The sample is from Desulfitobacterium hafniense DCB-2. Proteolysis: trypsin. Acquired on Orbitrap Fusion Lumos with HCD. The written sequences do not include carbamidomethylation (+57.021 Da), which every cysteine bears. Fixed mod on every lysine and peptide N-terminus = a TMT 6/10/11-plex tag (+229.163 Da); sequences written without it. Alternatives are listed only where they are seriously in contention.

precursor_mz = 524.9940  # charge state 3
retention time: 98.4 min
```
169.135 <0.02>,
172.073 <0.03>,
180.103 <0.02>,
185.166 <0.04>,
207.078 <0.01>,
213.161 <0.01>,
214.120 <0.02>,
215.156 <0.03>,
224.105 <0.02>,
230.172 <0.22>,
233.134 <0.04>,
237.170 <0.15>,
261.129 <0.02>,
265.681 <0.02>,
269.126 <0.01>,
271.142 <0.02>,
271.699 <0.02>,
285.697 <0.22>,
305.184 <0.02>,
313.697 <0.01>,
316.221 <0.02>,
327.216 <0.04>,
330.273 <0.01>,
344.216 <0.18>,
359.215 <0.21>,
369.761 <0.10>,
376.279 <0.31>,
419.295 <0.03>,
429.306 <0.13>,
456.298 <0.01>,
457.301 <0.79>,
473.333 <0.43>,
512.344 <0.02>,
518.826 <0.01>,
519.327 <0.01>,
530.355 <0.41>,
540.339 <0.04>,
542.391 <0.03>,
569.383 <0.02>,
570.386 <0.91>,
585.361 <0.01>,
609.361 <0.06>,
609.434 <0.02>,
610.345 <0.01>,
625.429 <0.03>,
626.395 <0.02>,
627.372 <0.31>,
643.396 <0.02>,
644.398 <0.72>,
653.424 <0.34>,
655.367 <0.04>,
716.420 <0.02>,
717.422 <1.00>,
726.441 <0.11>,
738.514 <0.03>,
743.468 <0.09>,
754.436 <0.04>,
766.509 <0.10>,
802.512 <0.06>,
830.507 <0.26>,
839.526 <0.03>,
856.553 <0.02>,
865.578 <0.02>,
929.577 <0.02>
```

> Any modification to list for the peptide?
Yes. Present: oxidation on M4.

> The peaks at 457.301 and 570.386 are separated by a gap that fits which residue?
Gap of 113.085 observed, consistent with residue mass 113.084 for leucine or isoleucine (L/I).

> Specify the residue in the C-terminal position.
Lysine, symbol K.

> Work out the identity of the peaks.
376.279 -> y1 +K, 473.333 -> y2 +P, 237.170 -> y2^2, 530.355 -> y3 +G, 265.681 -> y3^2, 644.398 -> y4 +N, 743.468 -> y5 +V, 856.553 -> y6 +I, 344.216 -> b1 +N, 457.301 -> b2 +I, 570.386 -> b3 +L, 717.422 -> b4 +M(+15.99), 830.507 -> b5 +I, 929.577 -> b6 +V, 512.344 -> y3-H2O, 627.372 -> y4-NH3, 726.441 -> y5-NH3, 839.526 -> y6-NH3, 653.424 -> b4-CH4SO, 766.509 -> b5-CH4SO, 865.578 -> b6-CH4SO, 316.221 -> a1, 429.306 -> a2, 542.391 -> a3, 802.512 -> a5, 172.073 -> internal NG, 185.166 -> internal IV-CO, 213.161 -> internal IV, 214.120 -> internal VN, 233.134 -> internal LM(+15.99)-CO, 261.129 -> internal LM(+15.99), 269.126 -> internal NGP, 271.142 -> internal VNG, 230.172 -> cleaved tag

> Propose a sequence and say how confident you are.
- NILM(+15.99)IVNGPK [0.99]

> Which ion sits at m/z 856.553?
Assignment for m/z 856.553: y6, i.e. the last 6 residues (IVNGPK), charge 1+.

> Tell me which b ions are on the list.
b1, b2, b3, b4, b5 and b6.